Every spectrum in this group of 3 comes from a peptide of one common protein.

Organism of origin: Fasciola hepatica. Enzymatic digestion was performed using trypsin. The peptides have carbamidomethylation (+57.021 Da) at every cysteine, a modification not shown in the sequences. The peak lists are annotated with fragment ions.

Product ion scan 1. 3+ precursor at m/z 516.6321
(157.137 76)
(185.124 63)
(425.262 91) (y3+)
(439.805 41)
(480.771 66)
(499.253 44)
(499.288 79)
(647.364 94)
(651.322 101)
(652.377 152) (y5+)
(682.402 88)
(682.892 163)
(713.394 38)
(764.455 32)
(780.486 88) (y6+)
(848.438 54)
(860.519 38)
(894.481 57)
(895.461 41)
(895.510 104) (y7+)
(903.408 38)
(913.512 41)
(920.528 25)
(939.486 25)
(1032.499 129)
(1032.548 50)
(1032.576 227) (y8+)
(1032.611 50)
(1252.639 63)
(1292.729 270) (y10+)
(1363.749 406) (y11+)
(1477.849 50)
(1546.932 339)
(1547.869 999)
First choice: ALAFLHDKNIIHR 0.99

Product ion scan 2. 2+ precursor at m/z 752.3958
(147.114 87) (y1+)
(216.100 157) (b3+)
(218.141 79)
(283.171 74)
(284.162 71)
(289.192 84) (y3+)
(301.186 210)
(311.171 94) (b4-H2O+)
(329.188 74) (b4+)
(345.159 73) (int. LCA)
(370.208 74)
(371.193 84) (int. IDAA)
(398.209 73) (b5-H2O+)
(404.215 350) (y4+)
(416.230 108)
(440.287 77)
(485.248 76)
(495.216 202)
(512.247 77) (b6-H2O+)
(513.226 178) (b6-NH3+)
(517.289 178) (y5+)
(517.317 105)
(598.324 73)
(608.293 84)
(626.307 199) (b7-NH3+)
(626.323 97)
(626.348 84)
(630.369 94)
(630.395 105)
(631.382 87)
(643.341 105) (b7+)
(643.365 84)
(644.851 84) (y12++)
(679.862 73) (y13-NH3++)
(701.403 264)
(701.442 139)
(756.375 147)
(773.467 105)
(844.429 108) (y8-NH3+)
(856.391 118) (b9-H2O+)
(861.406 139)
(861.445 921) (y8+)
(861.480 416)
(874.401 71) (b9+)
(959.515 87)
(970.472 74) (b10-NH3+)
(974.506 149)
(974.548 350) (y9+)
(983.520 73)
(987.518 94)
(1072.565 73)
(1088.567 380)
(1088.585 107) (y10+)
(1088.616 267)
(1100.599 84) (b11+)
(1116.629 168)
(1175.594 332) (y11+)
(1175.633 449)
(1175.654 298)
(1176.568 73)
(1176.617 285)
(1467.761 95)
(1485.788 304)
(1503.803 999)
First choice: AGSLSNLCALIDAAK 0.99

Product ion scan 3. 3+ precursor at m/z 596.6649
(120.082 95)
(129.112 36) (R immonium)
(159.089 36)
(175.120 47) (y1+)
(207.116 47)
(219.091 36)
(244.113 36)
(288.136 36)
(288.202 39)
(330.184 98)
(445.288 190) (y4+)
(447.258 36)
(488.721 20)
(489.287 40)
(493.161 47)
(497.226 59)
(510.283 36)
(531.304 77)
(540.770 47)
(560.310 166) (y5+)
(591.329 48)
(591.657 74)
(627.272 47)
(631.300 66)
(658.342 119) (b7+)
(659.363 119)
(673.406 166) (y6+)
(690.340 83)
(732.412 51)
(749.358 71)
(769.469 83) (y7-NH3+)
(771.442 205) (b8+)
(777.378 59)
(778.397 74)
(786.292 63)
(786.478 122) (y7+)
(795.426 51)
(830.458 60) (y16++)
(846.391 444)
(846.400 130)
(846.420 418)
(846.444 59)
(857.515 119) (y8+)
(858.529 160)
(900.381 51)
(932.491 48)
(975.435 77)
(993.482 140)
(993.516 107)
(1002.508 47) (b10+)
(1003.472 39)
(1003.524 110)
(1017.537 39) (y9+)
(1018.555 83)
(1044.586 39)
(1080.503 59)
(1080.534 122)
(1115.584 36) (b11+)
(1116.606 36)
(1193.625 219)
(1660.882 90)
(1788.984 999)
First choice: KAGSLSNLCALIDAAKR 0.99

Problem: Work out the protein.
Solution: non-specific serine/threonine protein kinase (D915_006992, A0A4E0R5J1).

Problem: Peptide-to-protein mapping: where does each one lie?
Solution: ALAFLHDKNIIHR (313-325), KAGSLSNLCALIDAAKR (460-476), AGSLSNLCALIDAAK (461-475).

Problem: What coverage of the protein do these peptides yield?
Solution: 30 of 480 residues (6%).